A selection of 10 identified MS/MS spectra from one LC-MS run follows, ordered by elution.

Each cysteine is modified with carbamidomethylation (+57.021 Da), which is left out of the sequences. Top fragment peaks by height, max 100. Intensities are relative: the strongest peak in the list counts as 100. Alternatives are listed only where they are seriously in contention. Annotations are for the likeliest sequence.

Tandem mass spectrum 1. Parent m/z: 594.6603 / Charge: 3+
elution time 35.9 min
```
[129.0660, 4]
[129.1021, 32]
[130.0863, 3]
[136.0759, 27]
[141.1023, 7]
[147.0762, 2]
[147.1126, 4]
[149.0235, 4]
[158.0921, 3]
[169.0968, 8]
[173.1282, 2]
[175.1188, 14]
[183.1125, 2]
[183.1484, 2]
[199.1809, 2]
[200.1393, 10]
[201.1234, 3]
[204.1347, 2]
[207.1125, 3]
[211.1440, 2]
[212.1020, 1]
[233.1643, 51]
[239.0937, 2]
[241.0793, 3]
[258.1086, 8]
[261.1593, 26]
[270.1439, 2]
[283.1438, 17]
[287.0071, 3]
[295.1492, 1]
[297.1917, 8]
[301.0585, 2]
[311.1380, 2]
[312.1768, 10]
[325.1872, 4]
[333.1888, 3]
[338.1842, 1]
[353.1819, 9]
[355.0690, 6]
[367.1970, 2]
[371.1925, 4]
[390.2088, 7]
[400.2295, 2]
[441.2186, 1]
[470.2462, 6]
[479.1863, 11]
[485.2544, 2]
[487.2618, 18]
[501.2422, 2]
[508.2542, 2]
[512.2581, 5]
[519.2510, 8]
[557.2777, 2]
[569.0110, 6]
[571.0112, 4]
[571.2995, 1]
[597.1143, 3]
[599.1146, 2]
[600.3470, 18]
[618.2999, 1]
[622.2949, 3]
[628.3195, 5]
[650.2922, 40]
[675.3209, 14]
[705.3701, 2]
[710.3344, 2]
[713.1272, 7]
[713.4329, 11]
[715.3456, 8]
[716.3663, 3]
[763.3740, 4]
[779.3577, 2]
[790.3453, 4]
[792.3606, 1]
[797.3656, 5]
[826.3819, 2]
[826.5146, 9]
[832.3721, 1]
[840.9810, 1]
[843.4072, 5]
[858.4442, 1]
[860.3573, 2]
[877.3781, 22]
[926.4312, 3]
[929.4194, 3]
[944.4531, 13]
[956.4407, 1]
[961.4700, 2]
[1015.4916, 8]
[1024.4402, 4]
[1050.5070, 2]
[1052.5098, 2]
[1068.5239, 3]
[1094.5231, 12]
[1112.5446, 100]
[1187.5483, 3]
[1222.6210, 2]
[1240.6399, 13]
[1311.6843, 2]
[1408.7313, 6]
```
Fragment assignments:
175.1188  y1
333.1888  y3
470.2462  y4
571.2995  y5
628.3195  y6
715.3456  y7
843.4072  y8
944.4531  y9
1015.4916  y10
508.2542  y10++
1112.5446  y11
1240.6399  y12
1311.6843  y13
1408.7313  y14
261.1593  b2
158.0921  y1-NH3
826.3819  y8-NH3
1094.5231  y11-H2O
1222.6210  y12-H2O
233.1643  a2
270.1439  PAT internal
297.1917  PAK internal
Interpretation: IFIPAKPATQSGTHGTR 99%

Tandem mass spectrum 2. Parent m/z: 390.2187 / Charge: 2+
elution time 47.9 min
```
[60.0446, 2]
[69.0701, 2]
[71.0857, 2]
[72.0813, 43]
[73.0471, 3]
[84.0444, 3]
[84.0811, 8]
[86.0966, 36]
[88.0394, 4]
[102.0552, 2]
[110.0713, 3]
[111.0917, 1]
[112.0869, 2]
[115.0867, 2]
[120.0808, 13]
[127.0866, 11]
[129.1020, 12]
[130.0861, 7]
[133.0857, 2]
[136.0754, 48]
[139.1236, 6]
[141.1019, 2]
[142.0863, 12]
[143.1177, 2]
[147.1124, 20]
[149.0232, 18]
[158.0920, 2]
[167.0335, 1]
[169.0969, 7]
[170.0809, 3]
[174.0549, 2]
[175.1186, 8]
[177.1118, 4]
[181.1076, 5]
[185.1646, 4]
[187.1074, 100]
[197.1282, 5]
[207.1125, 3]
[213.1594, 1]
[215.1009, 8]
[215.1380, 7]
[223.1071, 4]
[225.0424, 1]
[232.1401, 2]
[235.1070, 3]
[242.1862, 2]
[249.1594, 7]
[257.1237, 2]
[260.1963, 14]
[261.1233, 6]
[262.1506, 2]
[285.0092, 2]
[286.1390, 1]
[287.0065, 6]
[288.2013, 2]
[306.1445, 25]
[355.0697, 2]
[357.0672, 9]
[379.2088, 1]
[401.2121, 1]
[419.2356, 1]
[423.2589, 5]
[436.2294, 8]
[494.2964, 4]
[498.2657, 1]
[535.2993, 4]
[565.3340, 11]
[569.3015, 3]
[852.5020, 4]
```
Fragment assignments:
147.1124  y1
260.1963  y2
423.2589  y3
494.2964  y4
565.3340  y5
215.1009  b2
286.1390  b3
129.1020  y1-H2O
130.0861  y1-NH3
242.1862  y2-H2O
88.0394  a1
187.1074  a2
207.1125  AY-CO internal
235.1070  AY internal
306.1445  AAY internal
72.0813  Imm-V
84.0811  Imm-K-NH3
86.0966  Imm-L/I
136.0754  Imm-Y
Interpretation: DVAAYIK 95%

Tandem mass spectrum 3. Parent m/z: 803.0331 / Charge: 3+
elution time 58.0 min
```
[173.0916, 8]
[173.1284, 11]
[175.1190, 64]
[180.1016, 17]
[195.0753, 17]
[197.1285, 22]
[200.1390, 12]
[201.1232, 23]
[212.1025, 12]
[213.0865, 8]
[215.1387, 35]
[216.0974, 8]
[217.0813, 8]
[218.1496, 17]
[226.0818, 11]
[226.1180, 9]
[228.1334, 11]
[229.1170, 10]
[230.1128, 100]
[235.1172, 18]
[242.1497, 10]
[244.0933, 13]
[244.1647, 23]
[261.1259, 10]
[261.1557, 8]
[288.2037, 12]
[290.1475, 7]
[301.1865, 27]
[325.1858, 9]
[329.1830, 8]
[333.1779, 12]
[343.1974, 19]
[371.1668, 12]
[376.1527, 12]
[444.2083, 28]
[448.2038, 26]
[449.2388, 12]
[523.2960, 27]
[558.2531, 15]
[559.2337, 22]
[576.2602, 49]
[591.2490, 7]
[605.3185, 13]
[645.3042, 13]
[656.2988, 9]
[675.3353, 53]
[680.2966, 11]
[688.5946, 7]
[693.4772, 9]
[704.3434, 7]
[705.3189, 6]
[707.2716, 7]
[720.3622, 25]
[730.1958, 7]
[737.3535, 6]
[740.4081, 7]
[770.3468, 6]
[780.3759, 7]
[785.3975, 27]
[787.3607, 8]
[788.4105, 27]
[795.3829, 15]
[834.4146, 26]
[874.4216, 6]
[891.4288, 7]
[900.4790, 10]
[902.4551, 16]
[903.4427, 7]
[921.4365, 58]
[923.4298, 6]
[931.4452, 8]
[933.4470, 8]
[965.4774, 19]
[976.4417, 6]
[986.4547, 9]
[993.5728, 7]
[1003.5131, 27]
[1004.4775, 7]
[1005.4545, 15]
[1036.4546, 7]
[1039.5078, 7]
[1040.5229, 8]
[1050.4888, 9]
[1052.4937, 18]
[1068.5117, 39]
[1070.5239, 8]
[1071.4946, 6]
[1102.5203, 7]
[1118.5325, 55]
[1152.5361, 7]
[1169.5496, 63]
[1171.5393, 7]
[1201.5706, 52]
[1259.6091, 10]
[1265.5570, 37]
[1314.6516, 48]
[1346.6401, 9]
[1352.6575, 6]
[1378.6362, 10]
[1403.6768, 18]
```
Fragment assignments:
175.1190  y1
720.3622  y7
834.4146  y8
921.4365  y9
1068.5117  y10
1169.5496  y11
1403.6768  y13
787.3607  b14++
903.4427  y9-H2O
1050.4888  y10-H2O
1152.5361  y11-NH3
645.3042  y12-NH3++
737.3535  y14-NH3++
1036.4546  y19-H2O++
Interpretation: FGLSNHCTSPHTFSNSSGINSR 90%

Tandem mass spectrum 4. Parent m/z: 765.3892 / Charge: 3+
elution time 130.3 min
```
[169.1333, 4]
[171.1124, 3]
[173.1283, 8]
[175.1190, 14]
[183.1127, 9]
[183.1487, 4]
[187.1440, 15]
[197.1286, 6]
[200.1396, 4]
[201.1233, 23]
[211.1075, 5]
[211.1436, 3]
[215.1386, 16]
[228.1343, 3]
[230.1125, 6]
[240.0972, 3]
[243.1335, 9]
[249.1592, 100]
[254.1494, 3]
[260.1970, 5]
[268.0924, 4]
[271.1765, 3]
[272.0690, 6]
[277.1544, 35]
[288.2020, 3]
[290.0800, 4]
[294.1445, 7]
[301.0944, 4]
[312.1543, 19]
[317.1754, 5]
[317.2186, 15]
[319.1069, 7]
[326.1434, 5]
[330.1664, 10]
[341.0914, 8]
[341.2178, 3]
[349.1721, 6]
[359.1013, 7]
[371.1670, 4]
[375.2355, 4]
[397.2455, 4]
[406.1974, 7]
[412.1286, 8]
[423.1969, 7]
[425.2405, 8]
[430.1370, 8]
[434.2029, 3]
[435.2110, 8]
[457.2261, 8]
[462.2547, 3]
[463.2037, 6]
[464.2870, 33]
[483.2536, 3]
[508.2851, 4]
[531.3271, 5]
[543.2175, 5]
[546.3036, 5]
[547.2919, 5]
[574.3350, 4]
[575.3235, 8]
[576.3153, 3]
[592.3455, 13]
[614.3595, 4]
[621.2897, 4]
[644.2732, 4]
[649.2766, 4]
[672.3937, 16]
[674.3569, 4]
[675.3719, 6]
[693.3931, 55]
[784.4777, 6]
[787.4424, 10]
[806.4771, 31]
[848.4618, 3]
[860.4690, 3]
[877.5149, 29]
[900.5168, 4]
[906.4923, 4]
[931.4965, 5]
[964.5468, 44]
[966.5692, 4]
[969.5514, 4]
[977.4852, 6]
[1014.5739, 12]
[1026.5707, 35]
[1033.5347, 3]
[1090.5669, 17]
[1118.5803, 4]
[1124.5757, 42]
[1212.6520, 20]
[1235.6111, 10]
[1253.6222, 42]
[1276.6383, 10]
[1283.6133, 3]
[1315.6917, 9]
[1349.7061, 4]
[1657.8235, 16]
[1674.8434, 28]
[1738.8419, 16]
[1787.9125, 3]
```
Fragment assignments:
175.1190  y1
288.2020  y2
375.2355  y3
531.3271  y5
848.4618  y8
1033.5347  y10
1090.5669  y11
1276.6383  y12
1738.8419  y16
330.1664  b3
271.1765  y2-NH3
614.3595  y6-CH4SO
969.5514  y10-CH4SO
1026.5707  y11-CH4SO
1212.6520  y12-CH4SO
1349.7061  y13-CH4SO
1674.8434  y16-CH4SO
211.1075  b2-H2O
312.1543  b3-H2O
425.2405  b4-H2O
201.1233  a2
Interpretation: EVTLIPNNHWGGQGLM[+15.9949]GVSIR 90%

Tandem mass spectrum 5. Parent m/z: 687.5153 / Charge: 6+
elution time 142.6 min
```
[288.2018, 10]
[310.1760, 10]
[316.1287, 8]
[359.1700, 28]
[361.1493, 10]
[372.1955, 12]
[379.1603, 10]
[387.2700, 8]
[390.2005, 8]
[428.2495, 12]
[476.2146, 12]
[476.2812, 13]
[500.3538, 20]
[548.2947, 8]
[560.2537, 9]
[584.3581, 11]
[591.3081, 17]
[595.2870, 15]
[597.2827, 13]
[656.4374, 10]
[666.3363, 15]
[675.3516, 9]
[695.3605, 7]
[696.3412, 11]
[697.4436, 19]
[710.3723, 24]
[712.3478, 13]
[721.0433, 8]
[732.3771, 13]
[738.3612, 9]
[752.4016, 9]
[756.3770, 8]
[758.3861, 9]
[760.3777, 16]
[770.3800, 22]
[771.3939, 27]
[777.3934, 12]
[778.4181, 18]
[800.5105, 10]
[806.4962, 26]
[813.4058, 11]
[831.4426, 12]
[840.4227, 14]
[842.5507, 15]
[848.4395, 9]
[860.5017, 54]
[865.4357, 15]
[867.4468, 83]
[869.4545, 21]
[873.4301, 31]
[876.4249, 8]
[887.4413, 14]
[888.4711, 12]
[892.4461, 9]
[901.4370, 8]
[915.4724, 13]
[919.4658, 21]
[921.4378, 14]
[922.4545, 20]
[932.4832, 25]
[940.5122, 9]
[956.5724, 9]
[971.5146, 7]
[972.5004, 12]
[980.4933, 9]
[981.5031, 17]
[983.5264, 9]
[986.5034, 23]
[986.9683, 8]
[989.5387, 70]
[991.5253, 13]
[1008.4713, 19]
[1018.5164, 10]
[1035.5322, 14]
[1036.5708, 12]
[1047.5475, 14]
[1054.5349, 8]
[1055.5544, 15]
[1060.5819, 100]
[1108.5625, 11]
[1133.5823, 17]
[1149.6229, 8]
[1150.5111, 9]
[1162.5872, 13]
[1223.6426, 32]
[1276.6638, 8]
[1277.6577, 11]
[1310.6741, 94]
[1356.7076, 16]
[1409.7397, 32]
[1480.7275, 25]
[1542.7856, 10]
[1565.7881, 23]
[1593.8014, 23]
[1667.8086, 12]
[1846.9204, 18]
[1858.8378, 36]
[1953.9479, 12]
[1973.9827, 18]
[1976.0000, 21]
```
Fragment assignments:
428.2495  y4
584.3581  y5
697.4436  y6
860.5017  y7
989.5387  y8
1060.5819  y9
1223.6426  y10
1310.6741  y11
1409.7397  y12
848.4395  y15++
1054.5349  y18++
379.1603  b3
476.2146  b4
1846.9204  b32++
972.5004  y8-NH3
1953.9479  y17-NH3
361.1493  b3-H2O
359.1700  NPF internal
Interpretation: YTNPFNPPIGHLHDPALQHQFSAQVSYAEYLRPSPK 90%

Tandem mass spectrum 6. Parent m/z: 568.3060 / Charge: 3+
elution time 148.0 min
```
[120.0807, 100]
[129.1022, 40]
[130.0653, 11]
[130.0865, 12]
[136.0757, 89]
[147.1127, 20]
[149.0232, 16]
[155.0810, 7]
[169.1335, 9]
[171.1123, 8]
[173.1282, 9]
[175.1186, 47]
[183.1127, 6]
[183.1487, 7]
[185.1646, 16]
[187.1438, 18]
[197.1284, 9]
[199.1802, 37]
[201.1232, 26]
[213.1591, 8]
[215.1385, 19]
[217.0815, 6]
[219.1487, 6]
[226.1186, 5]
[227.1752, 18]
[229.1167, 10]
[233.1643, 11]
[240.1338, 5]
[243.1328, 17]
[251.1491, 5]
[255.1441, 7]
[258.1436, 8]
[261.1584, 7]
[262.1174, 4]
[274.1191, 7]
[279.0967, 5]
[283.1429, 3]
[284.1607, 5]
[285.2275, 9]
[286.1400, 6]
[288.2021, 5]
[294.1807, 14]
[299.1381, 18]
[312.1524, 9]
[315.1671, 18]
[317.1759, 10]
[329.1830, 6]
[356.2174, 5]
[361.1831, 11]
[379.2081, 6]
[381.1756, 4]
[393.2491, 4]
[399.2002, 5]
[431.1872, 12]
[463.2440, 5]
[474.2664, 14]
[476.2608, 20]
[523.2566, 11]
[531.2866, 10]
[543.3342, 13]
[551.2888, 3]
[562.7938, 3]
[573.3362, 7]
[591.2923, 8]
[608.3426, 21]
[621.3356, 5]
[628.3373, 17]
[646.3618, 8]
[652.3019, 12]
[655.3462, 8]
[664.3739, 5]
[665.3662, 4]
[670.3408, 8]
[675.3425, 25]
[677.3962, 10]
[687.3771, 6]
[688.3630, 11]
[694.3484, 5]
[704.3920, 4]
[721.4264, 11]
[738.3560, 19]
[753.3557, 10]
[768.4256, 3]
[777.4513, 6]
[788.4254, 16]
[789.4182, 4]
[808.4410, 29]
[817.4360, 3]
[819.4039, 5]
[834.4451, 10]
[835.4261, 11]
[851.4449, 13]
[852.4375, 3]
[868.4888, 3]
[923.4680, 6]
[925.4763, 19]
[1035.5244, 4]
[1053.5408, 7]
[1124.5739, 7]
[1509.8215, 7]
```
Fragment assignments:
147.1127  y1
294.1807  y2
393.2491  y3
197.1284  y3++
261.1584  y4++
608.3426  y5
721.4264  y6
868.4888  y7
258.1436  b2
688.3630  b6
835.4261  b7
129.1022  y1-H2O
130.0865  y1-NH3
704.3920  y6-NH3
240.1338  b2-H2O
670.3408  b6-H2O
315.1671  SQV internal
329.1830  LSQ internal
120.0807  Imm-F
Interpretation: KELTSEFFLSQVFK 99%

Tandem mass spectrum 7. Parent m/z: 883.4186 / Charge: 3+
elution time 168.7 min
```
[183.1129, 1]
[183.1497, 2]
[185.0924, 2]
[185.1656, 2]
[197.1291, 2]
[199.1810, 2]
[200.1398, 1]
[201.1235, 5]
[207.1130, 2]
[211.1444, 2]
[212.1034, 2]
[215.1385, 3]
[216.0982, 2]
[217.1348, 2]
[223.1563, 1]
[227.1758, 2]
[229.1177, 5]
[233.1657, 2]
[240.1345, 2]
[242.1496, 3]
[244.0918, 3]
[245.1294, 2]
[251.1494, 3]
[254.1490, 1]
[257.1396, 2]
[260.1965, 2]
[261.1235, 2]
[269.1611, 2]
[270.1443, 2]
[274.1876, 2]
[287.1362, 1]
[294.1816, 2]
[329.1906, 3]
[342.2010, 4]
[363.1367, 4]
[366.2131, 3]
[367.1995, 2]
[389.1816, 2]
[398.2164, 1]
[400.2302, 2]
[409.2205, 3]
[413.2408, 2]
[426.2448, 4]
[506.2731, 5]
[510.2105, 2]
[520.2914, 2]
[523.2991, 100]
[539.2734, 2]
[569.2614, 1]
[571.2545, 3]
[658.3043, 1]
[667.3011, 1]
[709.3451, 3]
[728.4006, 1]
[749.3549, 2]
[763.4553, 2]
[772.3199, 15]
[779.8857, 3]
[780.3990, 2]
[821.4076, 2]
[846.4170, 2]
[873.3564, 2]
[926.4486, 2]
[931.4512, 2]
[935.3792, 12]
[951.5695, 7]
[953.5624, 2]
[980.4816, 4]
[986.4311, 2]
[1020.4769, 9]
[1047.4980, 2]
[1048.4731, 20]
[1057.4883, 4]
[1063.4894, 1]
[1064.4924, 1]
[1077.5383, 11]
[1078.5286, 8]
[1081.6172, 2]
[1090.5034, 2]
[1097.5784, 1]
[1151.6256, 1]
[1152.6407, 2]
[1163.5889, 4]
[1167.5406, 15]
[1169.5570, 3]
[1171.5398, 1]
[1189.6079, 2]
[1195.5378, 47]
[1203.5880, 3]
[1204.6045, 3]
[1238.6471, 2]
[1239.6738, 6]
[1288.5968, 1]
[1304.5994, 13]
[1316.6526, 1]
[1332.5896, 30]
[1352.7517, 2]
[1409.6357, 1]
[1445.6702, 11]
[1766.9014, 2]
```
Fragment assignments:
329.1906  y3
426.2448  y4
523.2991  y5
1090.5034  y10
1203.5880  y11
1316.6526  y12
772.3199  b7
935.3792  b8
1048.4731  b9
1195.5378  b10
1332.5896  b11
1445.6702  b12
779.8857  b13++
1063.4894  b18++
409.2205  y4-NH3
506.2731  y5-NH3
821.4076  b14-H2O++
931.4512  b16-H2O++
1020.4769  a9
1167.5406  a10
1304.5994  a11
197.1291  LT-H2O internal
199.1810  LL-CO internal
215.1385  LT internal
216.0982  NE-CO internal
223.1563  HL-CO internal
227.1758  LL internal
244.0918  NE internal
251.1494  HL internal
398.2164  IFH internal
Interpretation: AREGNEDYIFHLLTGYMDPPPGR 90%

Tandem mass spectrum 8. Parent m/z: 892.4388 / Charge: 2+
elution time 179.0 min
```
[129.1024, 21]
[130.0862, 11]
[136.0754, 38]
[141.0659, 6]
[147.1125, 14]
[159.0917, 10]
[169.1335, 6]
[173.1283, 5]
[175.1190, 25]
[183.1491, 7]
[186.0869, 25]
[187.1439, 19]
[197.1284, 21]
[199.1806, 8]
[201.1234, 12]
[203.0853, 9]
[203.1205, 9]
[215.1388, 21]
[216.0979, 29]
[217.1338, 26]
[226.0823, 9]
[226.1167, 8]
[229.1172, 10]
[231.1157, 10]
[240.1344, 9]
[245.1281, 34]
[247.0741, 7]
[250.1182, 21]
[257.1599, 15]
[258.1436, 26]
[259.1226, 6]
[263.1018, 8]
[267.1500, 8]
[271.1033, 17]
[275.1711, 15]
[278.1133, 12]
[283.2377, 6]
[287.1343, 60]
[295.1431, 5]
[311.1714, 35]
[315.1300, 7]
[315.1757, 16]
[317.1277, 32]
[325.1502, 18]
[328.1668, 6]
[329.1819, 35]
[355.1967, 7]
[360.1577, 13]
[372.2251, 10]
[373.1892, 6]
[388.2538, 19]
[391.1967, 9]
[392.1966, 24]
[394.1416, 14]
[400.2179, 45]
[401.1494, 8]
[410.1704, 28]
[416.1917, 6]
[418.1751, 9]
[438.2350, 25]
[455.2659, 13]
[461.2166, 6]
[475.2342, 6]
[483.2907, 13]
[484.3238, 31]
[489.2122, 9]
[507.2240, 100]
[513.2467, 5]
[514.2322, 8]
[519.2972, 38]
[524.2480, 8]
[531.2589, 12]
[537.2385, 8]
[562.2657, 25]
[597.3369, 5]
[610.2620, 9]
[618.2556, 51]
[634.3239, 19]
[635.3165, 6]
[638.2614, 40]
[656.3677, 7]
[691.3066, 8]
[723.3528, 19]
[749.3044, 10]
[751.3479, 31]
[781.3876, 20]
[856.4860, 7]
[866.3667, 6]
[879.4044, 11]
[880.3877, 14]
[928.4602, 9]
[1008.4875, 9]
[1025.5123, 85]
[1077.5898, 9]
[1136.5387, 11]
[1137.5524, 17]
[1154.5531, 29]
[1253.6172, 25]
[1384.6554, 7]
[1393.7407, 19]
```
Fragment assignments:
147.1125  y1
275.1711  y2
388.2538  y3
519.2972  y4
634.3239  y5
781.3876  y6
928.4602  y7
1025.5123  y8
1154.5531  y9
1253.6172  y10
1384.6554  y11
215.1388  b2
329.1819  b3
400.2179  b4
531.2589  b5
129.1024  y1-H2O
130.0862  y1-NH3
257.1599  y2-H2O
258.1436  y2-NH3
1008.4875  y8-NH3
1136.5387  y9-H2O
197.1284  b2-H2O
311.1714  b3-H2O
513.2467  b5-H2O
514.2322  b5-NH3
187.1439  a2
372.2251  a4
287.1343  TNA internal
317.1277  NAM internal
360.1577  MVE internal
373.1892  MLQ internal
392.1966  PFF internal
394.1416  FDM internal
410.1704  FFD internal
418.1751  TNAM internal
507.2240  PFFD internal
638.2614  PFFDM internal
751.3479  PFFDML internal
Interpretation: LTNAMVEPFFDMLQK 99%

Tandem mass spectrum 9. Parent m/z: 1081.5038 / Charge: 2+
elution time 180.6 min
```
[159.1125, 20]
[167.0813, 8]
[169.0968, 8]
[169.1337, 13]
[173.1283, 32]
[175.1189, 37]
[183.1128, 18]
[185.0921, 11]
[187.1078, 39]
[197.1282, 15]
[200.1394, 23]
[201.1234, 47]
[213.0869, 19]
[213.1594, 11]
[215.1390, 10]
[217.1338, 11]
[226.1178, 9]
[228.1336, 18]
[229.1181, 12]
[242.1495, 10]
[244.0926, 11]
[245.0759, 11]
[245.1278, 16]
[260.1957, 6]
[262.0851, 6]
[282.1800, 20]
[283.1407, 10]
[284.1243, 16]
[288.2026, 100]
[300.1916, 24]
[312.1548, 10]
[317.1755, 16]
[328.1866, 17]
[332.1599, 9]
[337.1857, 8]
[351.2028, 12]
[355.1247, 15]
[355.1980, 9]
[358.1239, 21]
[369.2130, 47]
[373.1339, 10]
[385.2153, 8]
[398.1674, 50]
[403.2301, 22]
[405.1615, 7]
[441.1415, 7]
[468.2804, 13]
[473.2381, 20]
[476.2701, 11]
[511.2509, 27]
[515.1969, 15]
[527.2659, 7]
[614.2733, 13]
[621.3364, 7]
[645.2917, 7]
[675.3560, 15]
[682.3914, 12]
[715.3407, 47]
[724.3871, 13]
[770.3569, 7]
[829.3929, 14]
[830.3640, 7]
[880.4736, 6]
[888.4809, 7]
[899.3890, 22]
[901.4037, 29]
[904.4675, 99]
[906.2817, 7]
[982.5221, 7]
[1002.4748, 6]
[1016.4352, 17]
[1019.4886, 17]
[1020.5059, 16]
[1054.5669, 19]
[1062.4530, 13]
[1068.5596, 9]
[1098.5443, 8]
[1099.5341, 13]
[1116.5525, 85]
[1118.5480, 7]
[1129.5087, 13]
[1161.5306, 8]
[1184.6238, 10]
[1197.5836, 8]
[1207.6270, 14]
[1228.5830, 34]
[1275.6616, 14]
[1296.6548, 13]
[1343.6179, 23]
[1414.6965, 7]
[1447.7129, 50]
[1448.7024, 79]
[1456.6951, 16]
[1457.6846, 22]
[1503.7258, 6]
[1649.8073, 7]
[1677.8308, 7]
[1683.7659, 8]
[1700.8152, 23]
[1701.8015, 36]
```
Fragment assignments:
175.1189  y1
715.3407  y5
830.3640  y6
901.4037  y7
1016.4352  y8
1129.5087  y9
1228.5830  y10
1343.6179  y11
1456.6951  y12
1700.8152  y14
201.1234  b2
183.1128  b2-H2O
173.1283  a2
Interpretation: TVTCPFIDVIDADTFEYR 99%

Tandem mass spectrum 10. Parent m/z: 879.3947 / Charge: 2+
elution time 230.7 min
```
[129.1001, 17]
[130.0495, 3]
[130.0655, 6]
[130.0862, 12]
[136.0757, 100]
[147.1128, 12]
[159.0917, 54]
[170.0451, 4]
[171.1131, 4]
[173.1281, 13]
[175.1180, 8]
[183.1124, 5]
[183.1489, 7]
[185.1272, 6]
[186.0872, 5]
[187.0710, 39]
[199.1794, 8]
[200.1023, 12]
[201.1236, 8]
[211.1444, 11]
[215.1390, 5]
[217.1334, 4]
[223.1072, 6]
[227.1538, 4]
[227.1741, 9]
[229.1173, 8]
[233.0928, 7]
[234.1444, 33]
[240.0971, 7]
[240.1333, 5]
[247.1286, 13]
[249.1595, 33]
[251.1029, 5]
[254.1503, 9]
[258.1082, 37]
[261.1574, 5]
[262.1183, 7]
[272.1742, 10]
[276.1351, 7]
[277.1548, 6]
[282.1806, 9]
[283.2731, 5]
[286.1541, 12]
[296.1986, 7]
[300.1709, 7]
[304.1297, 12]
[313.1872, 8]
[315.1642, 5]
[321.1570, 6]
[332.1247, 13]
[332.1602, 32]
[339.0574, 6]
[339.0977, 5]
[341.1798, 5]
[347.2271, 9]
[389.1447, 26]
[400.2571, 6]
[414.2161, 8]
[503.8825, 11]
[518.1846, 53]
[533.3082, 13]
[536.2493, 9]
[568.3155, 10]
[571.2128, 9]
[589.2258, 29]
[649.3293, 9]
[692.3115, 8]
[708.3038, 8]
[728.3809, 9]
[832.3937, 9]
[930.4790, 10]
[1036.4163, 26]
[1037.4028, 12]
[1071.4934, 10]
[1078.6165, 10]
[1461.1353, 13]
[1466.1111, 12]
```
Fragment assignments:
247.1286  y2
332.1247  b3
389.1447  b4
518.1846  b5
589.2258  b6
1036.4163  b9
229.1173  y2-H2O
571.2128  b6-H2O
304.1297  a3
240.0971  GEA-H2O internal
258.1082  GEA internal
313.1872  LAQ internal
414.2161  NWL internal
136.0757  Imm-Y
159.0917  Imm-W
Interpretation: [-17.0265]-QGYGEAFNWLAQYLD 90%

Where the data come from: The sample originates from Schistosoma mansoni. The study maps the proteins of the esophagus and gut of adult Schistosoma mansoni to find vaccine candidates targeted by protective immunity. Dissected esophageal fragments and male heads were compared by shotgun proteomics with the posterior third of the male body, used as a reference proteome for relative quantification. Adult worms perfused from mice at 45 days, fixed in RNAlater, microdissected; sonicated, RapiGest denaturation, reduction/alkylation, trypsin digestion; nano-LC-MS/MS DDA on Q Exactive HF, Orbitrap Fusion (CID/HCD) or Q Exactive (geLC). The protein sample was treated with trypsin for digestion.